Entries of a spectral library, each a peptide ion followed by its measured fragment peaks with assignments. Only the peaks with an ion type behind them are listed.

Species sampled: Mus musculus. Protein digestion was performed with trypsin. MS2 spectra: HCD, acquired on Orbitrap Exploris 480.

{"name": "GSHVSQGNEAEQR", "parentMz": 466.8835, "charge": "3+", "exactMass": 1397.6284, "mz_values": [110.071, 112.087, 158.093, 175.119, 282.119, 286.150, 303.177, 381.189, 414.209, 432.219, 485.243, 503.257, 614.292, 632.302, 653.299], "intensity_values": [67, 13, 18, 74, 49, 27, 83, 35, 32, 100, 20, 100, 24, 40, 19], "assignment": ["immonium H", "immonium R-NH3", "y1-NH3", "y1", "b3", "y2-NH3", "y2", "b4", "y3-H2O", "y3", "y4-H2O", "y4", "y5-H2O", "y5", "b7"]}
Probability: 99%